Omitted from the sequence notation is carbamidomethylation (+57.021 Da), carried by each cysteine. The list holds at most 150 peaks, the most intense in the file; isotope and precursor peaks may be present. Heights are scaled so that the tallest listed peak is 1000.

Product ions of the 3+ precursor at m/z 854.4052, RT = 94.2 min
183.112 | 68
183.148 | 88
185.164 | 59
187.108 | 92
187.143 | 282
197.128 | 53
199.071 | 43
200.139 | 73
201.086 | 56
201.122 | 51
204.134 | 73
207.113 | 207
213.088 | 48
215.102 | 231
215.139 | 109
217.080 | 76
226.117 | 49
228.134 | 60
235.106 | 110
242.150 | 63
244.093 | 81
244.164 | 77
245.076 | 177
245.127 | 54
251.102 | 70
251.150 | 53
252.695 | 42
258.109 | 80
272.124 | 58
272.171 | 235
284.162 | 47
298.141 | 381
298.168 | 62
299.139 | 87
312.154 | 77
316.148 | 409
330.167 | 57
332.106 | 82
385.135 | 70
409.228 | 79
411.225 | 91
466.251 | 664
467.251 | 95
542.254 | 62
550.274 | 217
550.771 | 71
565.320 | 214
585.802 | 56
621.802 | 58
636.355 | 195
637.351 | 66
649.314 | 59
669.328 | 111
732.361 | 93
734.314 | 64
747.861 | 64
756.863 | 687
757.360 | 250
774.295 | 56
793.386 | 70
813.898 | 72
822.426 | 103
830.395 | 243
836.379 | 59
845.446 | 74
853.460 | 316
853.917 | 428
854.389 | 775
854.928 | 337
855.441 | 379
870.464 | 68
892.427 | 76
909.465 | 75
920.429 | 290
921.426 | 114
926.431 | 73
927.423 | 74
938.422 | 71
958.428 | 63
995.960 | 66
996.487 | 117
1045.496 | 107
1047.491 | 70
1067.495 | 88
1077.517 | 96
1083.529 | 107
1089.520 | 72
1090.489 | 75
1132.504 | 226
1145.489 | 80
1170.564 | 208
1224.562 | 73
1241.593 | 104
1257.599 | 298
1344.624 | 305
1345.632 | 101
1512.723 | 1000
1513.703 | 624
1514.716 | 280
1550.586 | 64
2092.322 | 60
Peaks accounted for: y3 +PHR at 409.228, y4 +G at 466.251, y5 +V at 565.320, y6 +A at 636.355, y7 +W at 822.426, y8 +S at 909.465, y9 +S at 996.487, y10 +S at 1083.529, y11 +S at 1170.564, y12 +S at 1257.599, y13 +S at 1344.624, y15 +PA at 1512.723, y15++ at 756.863, y16++ +F at 830.395, y18++ +ES at 938.422, y19++ +D at 995.960, b2 +VD at 215.102, b3 +T at 316.148, y8-NH3 at 892.427, y15-H2O++ at 747.861, b3-H2O at 298.141, b4-H2O at 411.225, a2 at 187.108, internal-TI-CO at 187.143, internal-TI-H2O at 197.128, internal-DT-H2O at 199.071, internal-SF-CO at 207.113, internal-TI at 215.139, internal-DT at 217.080, internal-AVG at 228.134, internal-SF at 235.106, internal-DE at 245.076, internal-FP at 245.127, internal-AAD at 258.109, internal-DTI-H2O at 312.154, internal-DTI at 330.167, internal-DES at 332.106, y4 13C at 467.251, y15++ 13C at 757.360, y13 13C at 1345.632
Candidate: VDTIAADESFPASSSSSSWAVGPHR
Probability: 99%
Modifications: none
Chemical formula: C110H165N31O40
Theoretical neutral mass: 2560.1830 Da
Bond coverage: 17 of 24
Order not fixed by the main ion series: V1-D2, I4-A6, E8-S9, P11-A12, P23-R25

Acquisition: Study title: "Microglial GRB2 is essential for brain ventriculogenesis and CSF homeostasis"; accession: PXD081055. Sample source (organism): Mus musculus. Experimental condition: material: whole brain; genotype: wild type (Grb2 fl/fl control). The protease used was trypsin. Run on Q Exactive Plus, fragmented with HCD.